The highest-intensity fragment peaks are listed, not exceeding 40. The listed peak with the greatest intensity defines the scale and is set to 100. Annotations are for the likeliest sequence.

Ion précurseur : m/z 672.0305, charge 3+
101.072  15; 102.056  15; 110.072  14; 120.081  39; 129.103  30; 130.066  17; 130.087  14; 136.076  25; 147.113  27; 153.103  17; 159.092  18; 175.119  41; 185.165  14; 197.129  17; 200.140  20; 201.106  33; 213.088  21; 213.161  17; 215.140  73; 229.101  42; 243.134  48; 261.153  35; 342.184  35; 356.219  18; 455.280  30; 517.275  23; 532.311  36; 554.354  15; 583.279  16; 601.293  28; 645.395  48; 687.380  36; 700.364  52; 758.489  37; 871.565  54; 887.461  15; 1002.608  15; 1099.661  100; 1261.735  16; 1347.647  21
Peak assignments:
- 147.113: y_1+
- 1347.647: y_12+
- 243.134: b_2+
- 356.219: b_3+
- 554.354: b_5+
- 129.103: y_1-H2O+
- 130.087: y_1-NH3+
- 130.066: y_2-NH3++
- 215.140: a_2+
- 101.072: imm. Q
- 102.056: imm. E
Match: LELVVLPDAADQLM[+15.9949]LTEK 90%
Formula: C89H152N20O30S
Calculated mass: 2013.0704 Da
Error: -0.4 ppm
Explained intensity: 25%
Bonds covered: 5 of 17
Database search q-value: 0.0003
Precursor neutral mass: 2013.070 Da
Order taken from the database: L1-E2, P7-E17

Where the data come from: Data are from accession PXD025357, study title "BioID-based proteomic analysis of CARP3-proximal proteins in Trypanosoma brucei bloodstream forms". Taxonomy: Trypanosoma brucei. Recorded for this sample: material: cells; time: bloodstream form. Digested with trypsin. Which instrument? Q Exactive. Fragment m/z values are singly charged equivalents where a charge could be assigned, and as recorded otherwise.